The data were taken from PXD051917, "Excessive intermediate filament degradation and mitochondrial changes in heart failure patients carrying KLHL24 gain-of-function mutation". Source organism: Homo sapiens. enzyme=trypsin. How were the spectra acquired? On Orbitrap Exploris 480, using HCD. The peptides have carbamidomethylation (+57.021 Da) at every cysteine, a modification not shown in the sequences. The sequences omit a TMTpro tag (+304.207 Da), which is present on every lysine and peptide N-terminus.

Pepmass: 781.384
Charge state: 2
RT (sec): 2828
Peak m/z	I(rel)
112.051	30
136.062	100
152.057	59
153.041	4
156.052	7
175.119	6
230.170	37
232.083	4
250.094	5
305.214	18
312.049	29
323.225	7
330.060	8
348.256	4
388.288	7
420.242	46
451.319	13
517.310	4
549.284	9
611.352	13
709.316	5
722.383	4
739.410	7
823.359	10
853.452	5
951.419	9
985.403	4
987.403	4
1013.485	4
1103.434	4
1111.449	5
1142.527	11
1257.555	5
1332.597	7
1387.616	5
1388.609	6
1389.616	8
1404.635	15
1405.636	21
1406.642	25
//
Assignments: 420.242 b1, 305.214 cleaved tag, 451.319 y1, 611.352 y2, 1142.527 y6, 823.359 b4, 549.284 b2, 951.419 b5, 739.410 y3, 1111.449 b6, 709.316 b3, 853.452 y4, 1013.485 y5, 722.383 y3-NH3
Best hit: N[Deamidated]ECNQCK, very high
PTMs: deamidation on N1
Elemental formula: C50[13C]14H106N14[15N]4O22S2
Intensity explained: 28%
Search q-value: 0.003
Species: Homo sapiens
Measured neutral mass: 1560.753 Da
Stretches of unproven order: none